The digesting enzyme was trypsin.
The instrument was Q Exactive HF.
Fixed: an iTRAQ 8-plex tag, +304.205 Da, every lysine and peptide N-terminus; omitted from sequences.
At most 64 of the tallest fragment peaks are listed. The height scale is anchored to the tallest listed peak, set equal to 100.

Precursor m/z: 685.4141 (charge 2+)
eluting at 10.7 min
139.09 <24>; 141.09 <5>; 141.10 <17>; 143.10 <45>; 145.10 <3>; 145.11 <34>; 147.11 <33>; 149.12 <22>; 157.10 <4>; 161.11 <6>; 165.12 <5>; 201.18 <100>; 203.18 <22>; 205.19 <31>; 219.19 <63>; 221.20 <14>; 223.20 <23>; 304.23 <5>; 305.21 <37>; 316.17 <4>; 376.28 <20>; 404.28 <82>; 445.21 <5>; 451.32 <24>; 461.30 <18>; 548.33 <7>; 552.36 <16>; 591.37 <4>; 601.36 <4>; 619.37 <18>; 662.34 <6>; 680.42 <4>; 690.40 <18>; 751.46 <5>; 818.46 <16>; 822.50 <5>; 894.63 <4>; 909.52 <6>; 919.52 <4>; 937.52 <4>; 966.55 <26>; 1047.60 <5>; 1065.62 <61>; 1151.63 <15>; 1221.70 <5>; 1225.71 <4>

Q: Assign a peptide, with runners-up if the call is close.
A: VGSAAQTK
Reliability: 0.99

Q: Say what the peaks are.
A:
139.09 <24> unassigned; 141.09 <5> unassigned; 141.10 <17> unassigned; 143.10 <45> unassigned; 145.10 <3> unassigned; 145.11 <34> unassigned; 147.11 <33> unassigned; 149.12 <22> unassigned; 157.10 <4> unassigned; 161.11 <6> unassigned; 165.12 <5> unassigned; 201.18 <100> unassigned; 203.18 <22> unassigned; 205.19 <31> unassigned; 219.19 <63> unassigned; 221.20 <14> unassigned; 223.20 <23> unassigned; 304.23 <5> unassigned; 305.21 <37> whole tag; 316.17 <4> unassigned; 376.28 <20> a_1; 404.28 <82> b_1; 445.21 <5> unassigned; 451.32 <24> y_1; 461.30 <18> b_2; 548.33 <7> b_3; 552.36 <16> y_2; 591.37 <4> a_4; 601.36 <4> b_4-H2O; 619.37 <18> b_4; 662.34 <6> unassigned; 680.42 <4> y_3; 690.40 <18> b_5; 751.46 <5> y_4; 818.46 <16> b_6; 822.50 <5> y_5; 894.63 <4> unassigned; 909.52 <6> y_6; 919.52 <4> b_7; 937.52 <4> unassigned; 966.55 <26> y_7; 1047.60 <5> unassigned; 1065.62 <61> unassigned; 1151.63 <15> unassigned; 1221.70 <5> unassigned; 1225.71 <4> unassigned

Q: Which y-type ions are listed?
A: y1, y2, y3, y4, y5, y6 and y7.

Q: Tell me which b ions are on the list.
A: b1, b2, b3, b4, b5, b6 and b7.

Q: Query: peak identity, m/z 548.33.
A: The ion observed at m/z 548.33 is b_3. It represents the first 3 residues (VGS), charge 1+.